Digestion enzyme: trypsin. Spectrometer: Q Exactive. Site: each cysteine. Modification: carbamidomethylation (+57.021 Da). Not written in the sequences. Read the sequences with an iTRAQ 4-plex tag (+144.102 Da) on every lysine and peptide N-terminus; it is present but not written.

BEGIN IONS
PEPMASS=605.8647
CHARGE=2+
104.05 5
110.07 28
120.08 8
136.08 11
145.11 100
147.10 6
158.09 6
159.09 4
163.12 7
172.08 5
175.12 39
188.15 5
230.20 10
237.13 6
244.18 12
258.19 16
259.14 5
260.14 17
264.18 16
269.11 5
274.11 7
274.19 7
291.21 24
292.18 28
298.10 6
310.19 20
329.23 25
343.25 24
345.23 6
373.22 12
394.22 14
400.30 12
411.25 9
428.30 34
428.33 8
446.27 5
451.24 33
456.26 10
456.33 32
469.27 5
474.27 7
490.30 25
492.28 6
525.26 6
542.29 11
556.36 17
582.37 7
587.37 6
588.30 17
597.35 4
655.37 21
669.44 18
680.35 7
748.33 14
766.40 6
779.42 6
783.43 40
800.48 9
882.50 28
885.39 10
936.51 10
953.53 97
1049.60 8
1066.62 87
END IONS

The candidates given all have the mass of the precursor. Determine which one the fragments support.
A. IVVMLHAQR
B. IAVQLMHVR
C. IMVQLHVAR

Best fit: B
Counting the matched b and y ions gives 5 for A, 15 for B and 4 for C.

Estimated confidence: near certain, 99%
Annotation: 175.12 = y1, 274.19 = y2, 411.25 = y3, 542.29 = y4, 655.37 = y5, 783.43 = y6, 882.50 = y7, 953.53 = y8, 258.19 = b1, 329.23 = b2, 428.30 = b3, 556.36 = b4, 669.44 = b5, 800.48 = b6, 469.27 = b7^2, 158.09 = y1-NH3, 394.22 = y3-NH3, 525.26 = y4-NH3, 766.40 = y6-NH3, 936.51 = y8-NH3, 230.20 = a1, 400.30 = a3, 597.35 = prec-NH3^2, 237.13 = int(HV), 269.11 = int(MH), 104.05 = immonium M, 110.07 = immonium H, 145.11 = whole tag